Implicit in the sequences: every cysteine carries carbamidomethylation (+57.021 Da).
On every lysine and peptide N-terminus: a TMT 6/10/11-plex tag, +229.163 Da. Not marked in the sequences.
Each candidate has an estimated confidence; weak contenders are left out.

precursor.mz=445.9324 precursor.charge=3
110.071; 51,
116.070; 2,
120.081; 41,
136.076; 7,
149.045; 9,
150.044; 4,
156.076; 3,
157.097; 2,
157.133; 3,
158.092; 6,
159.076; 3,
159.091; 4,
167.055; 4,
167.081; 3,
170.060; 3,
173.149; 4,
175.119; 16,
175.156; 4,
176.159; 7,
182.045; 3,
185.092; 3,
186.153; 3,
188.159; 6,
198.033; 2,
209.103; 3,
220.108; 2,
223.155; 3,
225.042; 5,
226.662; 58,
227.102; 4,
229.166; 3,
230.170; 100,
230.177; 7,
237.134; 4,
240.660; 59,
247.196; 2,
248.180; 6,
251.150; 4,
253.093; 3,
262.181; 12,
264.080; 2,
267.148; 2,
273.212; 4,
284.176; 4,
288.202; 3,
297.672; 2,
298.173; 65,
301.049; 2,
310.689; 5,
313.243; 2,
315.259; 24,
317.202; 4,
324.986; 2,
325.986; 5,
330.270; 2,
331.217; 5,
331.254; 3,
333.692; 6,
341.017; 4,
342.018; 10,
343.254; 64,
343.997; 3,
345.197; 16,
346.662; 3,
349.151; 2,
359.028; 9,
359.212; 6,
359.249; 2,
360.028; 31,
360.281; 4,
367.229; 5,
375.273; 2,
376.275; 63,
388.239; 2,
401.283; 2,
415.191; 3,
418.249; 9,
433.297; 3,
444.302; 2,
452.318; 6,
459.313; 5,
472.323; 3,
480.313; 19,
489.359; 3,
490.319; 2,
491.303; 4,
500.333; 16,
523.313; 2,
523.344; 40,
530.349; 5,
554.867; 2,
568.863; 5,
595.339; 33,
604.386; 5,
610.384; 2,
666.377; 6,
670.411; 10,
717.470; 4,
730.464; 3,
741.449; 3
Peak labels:
- y1, 376.275
- y2, 523.344
- y3, 670.411
- y4, 741.449
- b1, 343.254
- b2, 480.313
- b2^2, 240.660
- b3, 595.339
- b3^2, 298.173
- b4, 666.377
- b4^2, 333.692
- y1-NH3, 359.249
- a1, 315.259
- a2, 452.318
- int HD, 253.093
- imm(H), 110.071
- imm(F), 120.081
- tag ion, 230.170
Likeliest peptide: LHDAFFK (0.99)
Precursor error: +0.1 ppm | Matched intensity: 57% | Backbone bonds with an ion: 6 of 6 | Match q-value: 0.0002 | Observed mass: 1334.775 Da

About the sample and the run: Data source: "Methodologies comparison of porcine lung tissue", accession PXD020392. Organism(s): Sus scrofa domesticus. Conditions of this sample: material: lung tissue; tmt mix: control and hydrogen sulfide inhalation lung samples; fraction: fraction 4. Proteins were cut into peptides with trypsin. Acquisition details: instrument Orbitrap Fusion Lumos, fragmentation HCD.